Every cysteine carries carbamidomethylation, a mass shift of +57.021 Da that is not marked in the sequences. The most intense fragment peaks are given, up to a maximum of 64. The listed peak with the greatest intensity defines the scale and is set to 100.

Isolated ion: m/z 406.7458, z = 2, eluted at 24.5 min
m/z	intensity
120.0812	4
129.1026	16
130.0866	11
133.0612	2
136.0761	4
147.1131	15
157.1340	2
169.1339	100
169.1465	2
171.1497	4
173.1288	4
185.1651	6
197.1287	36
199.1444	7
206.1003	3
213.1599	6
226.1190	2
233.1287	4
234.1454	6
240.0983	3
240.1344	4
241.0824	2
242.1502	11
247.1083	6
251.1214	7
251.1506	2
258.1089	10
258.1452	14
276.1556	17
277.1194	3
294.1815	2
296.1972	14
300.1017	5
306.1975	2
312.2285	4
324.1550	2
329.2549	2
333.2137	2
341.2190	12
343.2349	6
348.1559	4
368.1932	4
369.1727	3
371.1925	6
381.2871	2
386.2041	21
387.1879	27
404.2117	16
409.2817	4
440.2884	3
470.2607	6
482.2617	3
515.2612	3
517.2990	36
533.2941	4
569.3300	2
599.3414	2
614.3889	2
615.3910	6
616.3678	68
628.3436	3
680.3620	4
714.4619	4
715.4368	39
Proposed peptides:
- ITGTPPVK 0.85
- another sequence or form 0.15
Theoretical neutral mass: 811.4804 Da; Error: -4.1 ppm; Backbone bonds with an ion: 3 of 7; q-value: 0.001; Measured neutral mass: 811.477 Da
Fragment matches:
- 129.1026: y1-H2O
- 130.0866: y1-NH3
- 147.1131: y1
- 197.1287: b2-H2O
- 343.2349: y3
- 440.2884: y4
- 470.2607: b5

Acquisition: Sample from Moorella thermoacetica ATCC 39073. Proteins extracted with 1% SDS and 8 M urea, sonicated, trypsin digested, C18 spin column cleanup; EASY-nano-LC 1200 coupled to Orbitrap Fusion Lumos, DDA, label-free. Sample details: strain: ATCC 39073. Proteins were digested with trypsin. Peptides were fragmented with HCD and the spectra were recorded on Orbitrap Fusion Lumos.